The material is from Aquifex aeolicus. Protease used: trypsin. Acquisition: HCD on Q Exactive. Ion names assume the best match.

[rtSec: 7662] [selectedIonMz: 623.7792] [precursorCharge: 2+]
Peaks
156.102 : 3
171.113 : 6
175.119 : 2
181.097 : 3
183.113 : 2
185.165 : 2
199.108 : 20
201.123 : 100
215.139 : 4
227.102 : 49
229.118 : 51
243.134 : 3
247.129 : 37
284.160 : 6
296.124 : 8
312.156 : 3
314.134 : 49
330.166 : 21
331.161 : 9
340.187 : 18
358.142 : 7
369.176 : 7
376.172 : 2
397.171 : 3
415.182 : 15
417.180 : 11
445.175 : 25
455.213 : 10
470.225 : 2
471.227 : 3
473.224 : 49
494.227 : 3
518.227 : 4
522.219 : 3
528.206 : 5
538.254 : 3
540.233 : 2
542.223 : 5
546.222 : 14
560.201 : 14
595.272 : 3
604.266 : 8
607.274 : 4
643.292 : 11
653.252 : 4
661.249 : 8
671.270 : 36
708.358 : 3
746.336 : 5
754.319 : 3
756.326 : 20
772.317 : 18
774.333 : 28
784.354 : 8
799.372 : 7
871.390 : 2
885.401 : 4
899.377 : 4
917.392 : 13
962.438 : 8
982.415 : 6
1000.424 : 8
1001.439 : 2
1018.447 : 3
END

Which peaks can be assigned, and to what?
y2+ (247.13), y3+ (376.17), y4+ (473.22), y5+ (604.27), y8+ (917.39), y9+ (1018.45), b2+ (229.12), b3+ (330.17), b6+ (643.29), b7+ (774.33), b8+ (871.39), b9+ (1000.42), y4-H2O+ (455.21), y8-H2O+ (899.38), b3-H2O+ (312.16), b7-H2O+ (756.33), b9-H2O+ (982.42), a2+ (201.12), a7+ (746.34), int. TP-CO (171.11), int. TP-H2O (181.10), int. TP (199.11), int. IT (215.14), int. PE (227.10), int. EL (243.13), int. PTD-H2O (296.12), int. PTD (314.13), int. PEL (340.19), int. MPE (358.14), int. TPTD (415.18), int. PTDM (445.18), int. MPEL (471.23), int. PTDMPE (671.27)

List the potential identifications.
* DITPTDMPELD: almost certain, 99%